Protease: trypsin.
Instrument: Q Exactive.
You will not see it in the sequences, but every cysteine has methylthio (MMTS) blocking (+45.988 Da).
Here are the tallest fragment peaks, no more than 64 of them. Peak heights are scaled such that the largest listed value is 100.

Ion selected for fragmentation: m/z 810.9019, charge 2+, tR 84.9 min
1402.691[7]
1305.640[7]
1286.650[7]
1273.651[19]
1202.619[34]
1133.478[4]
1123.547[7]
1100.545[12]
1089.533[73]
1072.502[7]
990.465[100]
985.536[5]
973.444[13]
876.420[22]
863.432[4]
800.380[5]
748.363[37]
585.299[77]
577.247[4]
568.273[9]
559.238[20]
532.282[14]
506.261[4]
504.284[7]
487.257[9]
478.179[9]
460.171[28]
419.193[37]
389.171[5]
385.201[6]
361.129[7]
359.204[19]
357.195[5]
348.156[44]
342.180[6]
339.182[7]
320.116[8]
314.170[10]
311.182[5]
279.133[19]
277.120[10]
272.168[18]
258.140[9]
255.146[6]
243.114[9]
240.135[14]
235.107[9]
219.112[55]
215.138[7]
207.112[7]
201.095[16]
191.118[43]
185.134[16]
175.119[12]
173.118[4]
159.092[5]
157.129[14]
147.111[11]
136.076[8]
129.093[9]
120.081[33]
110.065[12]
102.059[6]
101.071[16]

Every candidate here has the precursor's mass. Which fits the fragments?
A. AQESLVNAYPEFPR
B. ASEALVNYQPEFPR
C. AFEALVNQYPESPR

C
Matched fragment ions of the b and y series: 2 for A, 2 for B and 14 for C.

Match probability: 99%
Annotated peaks:
- Q immonium, 101.07
- F immonium, 120.08
- Y immonium, 136.08
- y1, 175.12
- a2, 191.12
- b2, 219.11
- y2-NH3, 255.15
- internal-FE, 277.12
- internal-EAL, 314.17
- y3-NH3, 342.18
- b3, 348.16
- y3, 359.20
- b4, 419.19
- a5, 504.28
- b5, 532.28
- y5-NH3, 568.27
- y5, 585.30
- y6, 748.36
- y7, 876.42
- y8-NH3, 973.44
- y8, 990.47
- y9-NH3, 1072.50
- y9, 1089.53
- y10, 1202.62
- y11, 1273.65
- y12, 1402.69